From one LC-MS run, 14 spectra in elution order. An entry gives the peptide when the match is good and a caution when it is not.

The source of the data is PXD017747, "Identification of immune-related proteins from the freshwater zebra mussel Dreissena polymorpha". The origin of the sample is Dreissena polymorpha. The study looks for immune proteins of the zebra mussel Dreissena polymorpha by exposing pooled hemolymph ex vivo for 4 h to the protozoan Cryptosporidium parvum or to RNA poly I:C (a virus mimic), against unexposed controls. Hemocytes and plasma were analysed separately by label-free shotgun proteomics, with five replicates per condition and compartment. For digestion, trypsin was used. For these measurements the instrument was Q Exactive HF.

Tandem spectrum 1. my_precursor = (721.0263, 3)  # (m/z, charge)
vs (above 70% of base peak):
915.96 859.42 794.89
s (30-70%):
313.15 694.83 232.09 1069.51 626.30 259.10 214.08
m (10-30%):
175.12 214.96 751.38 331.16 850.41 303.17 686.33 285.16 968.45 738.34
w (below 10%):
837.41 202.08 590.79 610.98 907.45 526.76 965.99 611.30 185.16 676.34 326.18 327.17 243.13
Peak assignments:
175.12,y1
526.76,y11++
590.79,y12++
626.30,y13++
694.83,y14++
751.38,y15++
794.89,y16++
859.42,y17++
915.96,y18++
232.09,b3
331.16,b4
676.34,y6-NH3
686.33,y14-NH3++
850.41,y17-H2O++
907.45,y18-NH3++
214.08,b3-H2O
313.15,b4-H2O
303.17,a4
202.08,internal-GSG
243.13,internal-IE
Interpretation: SGSVIESLHAQGSGTGSSSTRR (low, 40%)
Measured neutral mass: 2160.057 Da

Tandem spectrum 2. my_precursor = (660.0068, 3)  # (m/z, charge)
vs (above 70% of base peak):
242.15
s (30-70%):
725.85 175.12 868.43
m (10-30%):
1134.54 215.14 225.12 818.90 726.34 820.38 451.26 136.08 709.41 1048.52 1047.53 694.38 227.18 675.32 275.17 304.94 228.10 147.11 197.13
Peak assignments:
175.12,y1
451.26,y3
694.38,y5
1047.53,y8
1134.54,y9
675.32,y11++
725.85,y12++
818.90,y14++
868.43,y15++
242.15,b2
225.12,b2-NH3
136.08,imm. Y
Interpretation: LQVSVTSQSHSEKDIYR at M+1 (high, 99%)
Intensity explained: 69%
Organism: Dreissena polymorpha
Measured neutral mass: 1976.999 Da (M+1 peak)

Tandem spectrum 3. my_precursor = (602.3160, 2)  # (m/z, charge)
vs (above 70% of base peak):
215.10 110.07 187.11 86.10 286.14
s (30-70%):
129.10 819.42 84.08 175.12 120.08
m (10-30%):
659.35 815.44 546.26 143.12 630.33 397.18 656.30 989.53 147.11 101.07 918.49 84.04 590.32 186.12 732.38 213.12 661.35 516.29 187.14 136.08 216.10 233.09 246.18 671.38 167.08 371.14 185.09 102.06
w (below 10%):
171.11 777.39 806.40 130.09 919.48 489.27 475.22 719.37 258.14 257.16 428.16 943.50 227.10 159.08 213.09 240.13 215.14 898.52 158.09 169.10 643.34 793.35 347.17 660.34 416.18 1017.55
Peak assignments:
147.11,y1
246.18,y2
489.27,y4
590.32,y5
661.35,y6
732.38,y7
819.42,y8
918.49,y9
989.53,y10
215.10,b2
286.14,b3
129.10,y1-H2O
130.09,y1-NH3
643.34,y6-H2O
187.11,a2
258.14,a3
416.18,internal-ATNE
84.04,imm. E-H2O
84.08,imm. K-NH3
102.06,imm. E
Interpretation: N[Deamidated]VAVSAATNEVK (high, 98%)
Intensity explained: 46%
Organism: Dreissena polymorpha
Measured neutral mass: 1202.617 Da

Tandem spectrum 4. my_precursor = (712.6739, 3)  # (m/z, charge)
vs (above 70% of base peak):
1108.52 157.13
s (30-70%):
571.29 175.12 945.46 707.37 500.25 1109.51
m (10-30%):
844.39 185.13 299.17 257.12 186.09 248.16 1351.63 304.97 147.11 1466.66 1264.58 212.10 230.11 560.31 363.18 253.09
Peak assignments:
147.11,y1
248.16,y2
363.18,y3
500.25,y4
571.29,y5
844.39,y7
945.46,y8
1108.52,y9
1264.58,y11
1351.63,y12
185.13,b2
299.17,b3
1466.66,b14
157.13,a2
186.09,internal-AN
212.10,internal-TQ-H2O
230.11,internal-TQ
253.09,internal-HD
257.12,internal-ANA
Interpretation: IANAATQDSGVYTC[Propionamide]VAHDTK (medium, 75%)
Measured neutral mass: 2135.000 Da

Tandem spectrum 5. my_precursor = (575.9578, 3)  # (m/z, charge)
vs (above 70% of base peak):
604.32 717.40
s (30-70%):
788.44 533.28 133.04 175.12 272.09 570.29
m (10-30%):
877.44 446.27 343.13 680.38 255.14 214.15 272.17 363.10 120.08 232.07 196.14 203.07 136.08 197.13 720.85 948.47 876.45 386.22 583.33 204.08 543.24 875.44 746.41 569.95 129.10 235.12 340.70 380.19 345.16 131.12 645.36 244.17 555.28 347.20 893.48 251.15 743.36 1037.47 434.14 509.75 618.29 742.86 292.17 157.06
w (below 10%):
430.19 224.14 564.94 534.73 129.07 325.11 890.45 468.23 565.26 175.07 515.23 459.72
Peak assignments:
175.12,y1
347.20,y3
446.27,y4
583.33,y5
292.17,y5++
680.38,y6
340.70,y6++
565.26,y10++
742.86,y13++
224.14,b2-H2O
214.15,a2
569.95,precursor-H2O+++
570.29,precursor-NH3+++
743.36,y13++ iso1
Interpretation: QLLIEPEGQPHVATR and a calcium ion in place of two protons (+37.947 Da), position not fixed by the fragments (fairly high, 90%)
Measured neutral mass: 1724.852 Da

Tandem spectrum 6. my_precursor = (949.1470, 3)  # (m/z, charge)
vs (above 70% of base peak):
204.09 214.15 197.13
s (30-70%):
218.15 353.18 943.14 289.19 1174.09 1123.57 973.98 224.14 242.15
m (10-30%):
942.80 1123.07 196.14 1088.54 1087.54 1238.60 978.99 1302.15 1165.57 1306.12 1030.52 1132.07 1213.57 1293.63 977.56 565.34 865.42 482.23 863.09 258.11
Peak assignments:
218.15,y2
289.19,y3
565.34,y5
973.98,y16++
1030.52,y17++
1087.54,y18++
1123.07,y19++
1302.15,y22++
242.15,b2
1293.63,b11
224.14,b2-H2O
353.18,b3-NH3
482.23,b4-NH3
1213.57,b20-NH3++
214.15,a2
942.80,precursor-H2O+++
943.14,precursor-NH3+++
258.11,internal-QE
1123.57,y19++ iso1
Interpretation: QLQETANLHEEEKMRLEAEYLAAK at M+1 (medium, 75%); alternatively QLQETAN[Deamidated]LHEEEKMRLEAEYLAAK (very low, 15%)
Organism: Dreissena polymorpha
Measured neutral mass: 2844.419 Da (M+1 peak)

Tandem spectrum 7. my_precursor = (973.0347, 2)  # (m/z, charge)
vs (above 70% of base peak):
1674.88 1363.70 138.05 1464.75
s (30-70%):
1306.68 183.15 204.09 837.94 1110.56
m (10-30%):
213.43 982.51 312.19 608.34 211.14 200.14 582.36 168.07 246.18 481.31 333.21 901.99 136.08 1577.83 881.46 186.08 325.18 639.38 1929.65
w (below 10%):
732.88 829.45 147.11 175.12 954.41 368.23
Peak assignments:
147.11,y1
246.18,y2
333.21,y3
608.34,y5
881.46,y7
982.51,y8
1110.56,y9
1306.68,y11
1363.70,y12
1464.75,y13
732.88,y13++
1577.83,y14
1674.88,y15
837.94,y15++
901.99,y16++
368.23,b4
481.31,b5
582.36,b6
639.38,b7
183.15,internal-PI-CO
200.14,internal-AK
211.14,internal-PI
312.19,internal-PIT
325.18,internal-PVQ
Interpretation: AAKPITGPVQTC[Carbamidomethyl]IQFSVK (medium, 75%)
Measured neutral mass: 1944.055 Da

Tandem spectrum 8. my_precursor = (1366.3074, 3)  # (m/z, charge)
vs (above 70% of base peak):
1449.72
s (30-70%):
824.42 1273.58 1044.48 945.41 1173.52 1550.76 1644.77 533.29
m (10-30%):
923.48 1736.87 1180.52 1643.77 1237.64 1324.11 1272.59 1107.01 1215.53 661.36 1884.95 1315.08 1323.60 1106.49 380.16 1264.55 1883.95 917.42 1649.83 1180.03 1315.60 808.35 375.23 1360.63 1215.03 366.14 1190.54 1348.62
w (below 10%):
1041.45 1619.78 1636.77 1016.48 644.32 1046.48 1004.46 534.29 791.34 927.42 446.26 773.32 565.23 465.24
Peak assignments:
375.23,y3
446.26,y4
533.29,y5
661.36,y6
824.42,y7
923.48,y8
1237.64,y11
1449.72,y13
1550.76,y14
1649.83,y15
1736.87,y16
1883.95,y17
808.35,b8
945.41,b9
1044.48,b10
1173.52,b11
1272.59,b12
1643.77,b15
1106.49,b21++
1180.03,b22++
1323.60,b25++
644.32,y6-NH3
1215.03,b23-NH3++
1264.55,b24-NH3++
1315.08,b25-NH3++
1016.48,a10
465.24,internal-VHVE
1107.01,b21++ iso1
1180.52,b22++ iso1
1215.53,b23-NH3++ iso1
1644.77,b15 iso1
1884.95,y17 iso1
Interpretation: TFSGDSNVHVEVKQDGGGEHMFSVTPDNSLVYQSADLK at M+2 (fairly high, 90%)
Intensity explained: 78%
Organism: Dreissena polymorpha
Measured neutral mass: 4095.900 Da (M+2 peak)

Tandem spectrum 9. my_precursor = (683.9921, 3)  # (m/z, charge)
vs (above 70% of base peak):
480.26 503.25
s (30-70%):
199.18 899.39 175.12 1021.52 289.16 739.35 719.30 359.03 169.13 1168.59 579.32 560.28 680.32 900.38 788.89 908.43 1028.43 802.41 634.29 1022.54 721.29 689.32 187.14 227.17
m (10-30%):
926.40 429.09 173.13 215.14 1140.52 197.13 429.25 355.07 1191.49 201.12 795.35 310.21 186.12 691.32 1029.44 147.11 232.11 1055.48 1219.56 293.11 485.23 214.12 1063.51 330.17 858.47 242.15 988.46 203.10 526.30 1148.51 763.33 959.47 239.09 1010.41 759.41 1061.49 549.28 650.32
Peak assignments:
175.12,y1
480.26,y4
579.32,y5
739.35,y6
899.39,y7
1028.43,y8
1191.49,y9
186.12,b2
759.41,b7
858.47,b8
1010.41,y8-H2O
Interpretation: GKMVLTEVYEC[Carbamidomethyl]C[Carbamidomethyl]VGFTR at M+1 (high, 99%)
Intensity explained: 22%
Measured neutral mass: 2048.954 Da (M+1 peak)

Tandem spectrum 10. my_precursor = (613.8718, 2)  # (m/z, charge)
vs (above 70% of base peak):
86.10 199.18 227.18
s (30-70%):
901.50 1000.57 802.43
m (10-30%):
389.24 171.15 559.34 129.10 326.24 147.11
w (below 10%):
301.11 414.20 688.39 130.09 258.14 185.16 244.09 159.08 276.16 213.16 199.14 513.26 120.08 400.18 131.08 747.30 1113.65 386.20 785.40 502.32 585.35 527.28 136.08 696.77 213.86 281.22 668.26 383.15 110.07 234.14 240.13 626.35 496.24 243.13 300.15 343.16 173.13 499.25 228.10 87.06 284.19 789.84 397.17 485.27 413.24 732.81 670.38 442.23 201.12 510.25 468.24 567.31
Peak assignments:
147.11,y1
276.16,y2
389.24,y3
502.32,y4
559.34,y5
688.39,y6
802.43,y7
901.50,y8
1000.57,y9
1113.65,y10
227.18,b2
326.24,b3
129.10,y1-H2O
130.09,y1-NH3
258.14,y2-H2O
670.38,y6-H2O
785.40,y7-NH3
199.18,a2
171.15,internal-VV-CO
185.16,internal-LV-CO
199.14,internal-VV
213.16,internal-LV
243.13,internal-LE
244.09,internal-NE
284.19,internal-GIL
300.15,internal-EGI
301.11,internal-NEG
343.16,internal-VNE
400.18,internal-VNEG
413.24,internal-EGIL
414.20,internal-NEGI
442.23,internal-VVNE
86.10,imm. L/I
87.06,imm. N
Interpretation: LLVVNEGILEK (high, 99%)
Intensity explained: 87%
Organism: Dreissena polymorpha
Measured neutral mass: 1225.729 Da

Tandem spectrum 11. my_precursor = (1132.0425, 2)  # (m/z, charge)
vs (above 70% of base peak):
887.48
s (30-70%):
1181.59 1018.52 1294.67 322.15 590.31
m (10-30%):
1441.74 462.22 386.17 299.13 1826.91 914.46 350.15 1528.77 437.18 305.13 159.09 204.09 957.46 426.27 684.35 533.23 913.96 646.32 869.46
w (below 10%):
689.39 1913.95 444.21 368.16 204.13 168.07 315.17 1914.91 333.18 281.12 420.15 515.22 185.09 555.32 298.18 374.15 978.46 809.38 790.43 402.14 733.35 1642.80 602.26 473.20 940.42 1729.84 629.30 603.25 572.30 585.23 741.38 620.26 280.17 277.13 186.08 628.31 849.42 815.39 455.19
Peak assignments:
204.13,y2
333.18,y3
462.22,y4
590.31,y5
689.39,y6
790.43,y7
887.48,y8
1018.52,y9
1181.59,y10
1294.67,y11
1441.74,y12
1528.77,y13
1642.80,y14
1729.84,y15
1826.91,y16
913.96,y16++
1913.95,y17
957.46,y17++
350.15,b2
437.18,b3
315.17,y3-H2O
444.21,y4-H2O
572.30,y5-H2O
869.46,y8-H2O
603.25,b5-H2O
322.15,a2
185.09,internal-SP
280.17,internal-PTV-H2O
281.12,internal-PSN-H2O
298.18,internal-PTV
299.13,internal-PSN
386.17,internal-SPSN
426.27,internal-PTVK
533.23,internal-PSNSF
555.32,internal-PTVKE
646.32,internal-PSNSFI
684.35,internal-PTVKEE
159.09,imm. W
914.46,y16++ iso1
Interpretation: WYSPSNSFIYMPTVKEEGK (medium, 75%)
Measured neutral mass: 2262.070 Da

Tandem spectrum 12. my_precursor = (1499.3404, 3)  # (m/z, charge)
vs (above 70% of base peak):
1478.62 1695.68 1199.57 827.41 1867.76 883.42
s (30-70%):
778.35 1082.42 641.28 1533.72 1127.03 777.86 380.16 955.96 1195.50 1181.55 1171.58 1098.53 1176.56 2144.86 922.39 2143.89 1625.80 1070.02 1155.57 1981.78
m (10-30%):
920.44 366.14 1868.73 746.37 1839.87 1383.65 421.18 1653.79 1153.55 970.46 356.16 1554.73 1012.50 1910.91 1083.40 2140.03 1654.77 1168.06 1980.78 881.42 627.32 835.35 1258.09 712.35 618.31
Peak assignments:
421.18,y3
641.28,y5
835.35,y7
922.39,y8
1082.42,y9
1195.50,y10
1478.62,y12
1695.68,y14
1867.76,y16
2143.89,y18
618.31,b4
746.37,b5
883.42,b6
970.46,b7
1098.53,b8
1199.57,b9
1383.65,b11
1554.73,b13
777.86,b13++
1653.79,b14
827.41,b14++
1839.87,b15
920.44,b15++
1910.91,b16
955.96,b16++
1012.50,b17++
1070.02,b18++
1127.03,b19++
1176.56,b20++
1258.09,b21++
1181.55,b9-H2O
1168.06,b20-NH3++
1171.58,a9
1625.80,a14
356.16,internal-PSGN
Interpretation: FRWQQHSQTPSGNVWALDNVYLGDGC[Carbamidomethyl]PWLC[Carbamidomethyl]SGHGYC[Carbamidomethyl]NK at M+1 (high, 99%)
Intensity explained: 76%
Organism: Dreissena polymorpha
Measured neutral mass: 4494.999 Da (M+1 peak)

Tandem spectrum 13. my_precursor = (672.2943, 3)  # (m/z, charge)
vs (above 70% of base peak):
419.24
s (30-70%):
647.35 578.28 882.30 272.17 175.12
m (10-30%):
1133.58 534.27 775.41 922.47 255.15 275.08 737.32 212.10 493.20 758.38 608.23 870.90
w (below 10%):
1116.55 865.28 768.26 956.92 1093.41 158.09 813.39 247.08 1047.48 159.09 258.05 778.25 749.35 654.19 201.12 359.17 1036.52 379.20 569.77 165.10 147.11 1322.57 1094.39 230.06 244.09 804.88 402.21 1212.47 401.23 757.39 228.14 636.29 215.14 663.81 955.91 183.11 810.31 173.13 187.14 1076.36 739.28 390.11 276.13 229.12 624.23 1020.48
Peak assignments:
175.12,y1
272.17,y2
419.24,y3
534.27,y4
647.35,y5
775.41,y6
922.47,y7
1036.52,y8
1133.58,y9
749.35,y12++
813.39,y13++
870.90,y14++
275.08,b2
390.11,b3
882.30,b7
1093.41,b9
158.09,y1-NH3
255.15,y2-NH3
401.23,y3-H2O
402.21,y3-NH3
757.39,y6-H2O
758.38,y6-NH3
379.20,y6-H2O++
1116.55,y9-NH3
804.88,y13-NH3++
258.05,b2-NH3
865.28,b7-NH3
1076.36,b9-NH3
247.08,a2
201.12,internal-LD-CO
212.10,internal-PN
228.14,internal-NI
229.12,internal-LD
244.09,internal-DQ
276.13,internal-FQ
359.17,internal-PNF
493.20,internal-QNID[Cation:Na]
Interpretation: NC[Carbamidomethyl]DQNIDPNFQLDFPR, carrying a sodium ion in place of a proton (+21.982 Da) at an undetermined site (fairly high, 90%)
Measured neutral mass: 2013.861 Da

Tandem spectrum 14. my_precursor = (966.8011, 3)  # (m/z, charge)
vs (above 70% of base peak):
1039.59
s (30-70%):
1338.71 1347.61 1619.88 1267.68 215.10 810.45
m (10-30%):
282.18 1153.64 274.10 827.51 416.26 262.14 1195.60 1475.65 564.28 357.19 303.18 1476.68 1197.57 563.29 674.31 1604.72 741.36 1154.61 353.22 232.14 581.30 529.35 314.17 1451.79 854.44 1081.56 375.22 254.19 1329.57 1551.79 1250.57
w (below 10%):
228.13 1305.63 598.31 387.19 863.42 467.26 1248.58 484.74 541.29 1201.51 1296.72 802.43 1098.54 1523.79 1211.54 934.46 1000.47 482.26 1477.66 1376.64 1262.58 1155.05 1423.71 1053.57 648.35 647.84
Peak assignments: none
Interpretation: no confident match
Measured neutral mass: 2897.381 Da